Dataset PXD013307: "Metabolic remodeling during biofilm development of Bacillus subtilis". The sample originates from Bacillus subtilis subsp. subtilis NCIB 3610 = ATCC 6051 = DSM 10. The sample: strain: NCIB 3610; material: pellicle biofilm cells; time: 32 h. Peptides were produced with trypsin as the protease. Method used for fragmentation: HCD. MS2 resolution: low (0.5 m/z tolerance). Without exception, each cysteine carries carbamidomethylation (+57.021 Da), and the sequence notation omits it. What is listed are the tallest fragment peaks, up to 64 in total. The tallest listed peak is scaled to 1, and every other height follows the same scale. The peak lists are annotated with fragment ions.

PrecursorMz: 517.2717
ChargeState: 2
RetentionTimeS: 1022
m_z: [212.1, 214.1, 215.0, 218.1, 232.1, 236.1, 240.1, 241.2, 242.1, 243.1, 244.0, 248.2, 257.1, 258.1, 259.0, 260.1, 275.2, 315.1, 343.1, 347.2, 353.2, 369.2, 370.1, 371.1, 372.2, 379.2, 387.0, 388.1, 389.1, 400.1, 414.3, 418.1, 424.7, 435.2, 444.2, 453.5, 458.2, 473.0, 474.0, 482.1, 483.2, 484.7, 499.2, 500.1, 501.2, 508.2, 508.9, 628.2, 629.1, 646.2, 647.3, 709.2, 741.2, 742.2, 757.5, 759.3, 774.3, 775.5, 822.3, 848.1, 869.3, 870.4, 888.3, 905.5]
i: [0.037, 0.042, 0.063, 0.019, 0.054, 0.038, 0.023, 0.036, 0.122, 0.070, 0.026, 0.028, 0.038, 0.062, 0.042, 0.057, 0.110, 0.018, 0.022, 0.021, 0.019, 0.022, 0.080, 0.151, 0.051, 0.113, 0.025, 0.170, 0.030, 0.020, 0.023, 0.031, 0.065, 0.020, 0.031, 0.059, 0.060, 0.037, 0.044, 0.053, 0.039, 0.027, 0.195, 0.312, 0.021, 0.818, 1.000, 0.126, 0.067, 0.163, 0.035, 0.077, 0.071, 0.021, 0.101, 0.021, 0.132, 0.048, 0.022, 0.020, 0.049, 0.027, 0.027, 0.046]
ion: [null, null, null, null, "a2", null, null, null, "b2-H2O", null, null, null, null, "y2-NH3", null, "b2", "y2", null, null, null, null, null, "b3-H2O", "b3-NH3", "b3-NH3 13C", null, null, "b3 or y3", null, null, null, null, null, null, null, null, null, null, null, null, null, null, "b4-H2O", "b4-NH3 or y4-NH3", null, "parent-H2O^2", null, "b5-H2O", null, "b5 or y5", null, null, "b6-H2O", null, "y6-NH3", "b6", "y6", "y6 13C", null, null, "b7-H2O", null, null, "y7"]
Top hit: QMQEELKK 99%
PTMs: none
Molecular formula: C43H76N12O15S
Error: +1.4 ppm
Intensity explained: 53%
Bond coverage: 3 of 7
Observed mass: 1032.529 Da